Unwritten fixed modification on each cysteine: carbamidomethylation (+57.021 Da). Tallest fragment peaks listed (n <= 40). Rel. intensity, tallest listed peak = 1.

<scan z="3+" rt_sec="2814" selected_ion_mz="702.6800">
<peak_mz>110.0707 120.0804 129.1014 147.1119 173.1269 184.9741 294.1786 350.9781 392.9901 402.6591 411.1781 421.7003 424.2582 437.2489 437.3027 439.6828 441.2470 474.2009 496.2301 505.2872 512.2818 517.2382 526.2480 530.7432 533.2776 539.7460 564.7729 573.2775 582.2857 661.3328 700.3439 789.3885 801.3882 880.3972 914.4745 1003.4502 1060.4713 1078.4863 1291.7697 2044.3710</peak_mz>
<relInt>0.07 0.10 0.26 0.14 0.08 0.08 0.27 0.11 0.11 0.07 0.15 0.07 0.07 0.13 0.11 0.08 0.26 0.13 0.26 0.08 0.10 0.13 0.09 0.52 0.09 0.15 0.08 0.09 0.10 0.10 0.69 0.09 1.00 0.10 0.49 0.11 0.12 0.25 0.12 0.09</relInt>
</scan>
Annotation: imm H = 110.0707, imm F = 120.0804, y1-H2O = 129.1014, y1 = 147.1119, y2 = 294.1786, y3 = 441.2470, b10(2+) = 496.2301, a5 = 505.2872, y4 = 512.2818, b11-H2O(2+) = 530.7432, b5 = 533.2776, b11(2+) = 539.7460, b6 = 661.3328, y6 = 700.3439, b8 = 789.3885, y7 = 801.3882, y8 = 914.4745, b11-H2O = 1060.4713, b11 = 1078.4863
Possible sequences:
1) IGPQHQAGSDSLLTGMAFFK picked at isotope +1 - 90%
Theoretical neutral mass: 2104.0412 Da
Intensity explained: 70%
Bond coverage: 12 of 19
From protein: CCR4-NOT transcription complex subunit 7 (CNOT7, Q9UIV1)
Species: Homo sapiens
Observed mass: 2105.018 Da (M+1 peak)
Order not fixed by the main ion series: I1-H5, A7-G8, S9-D10, G15-M16

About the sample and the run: The sample comes from Homo sapiens. Enzyme used for proteolysis: trypsin. Ions fragmented via HCD.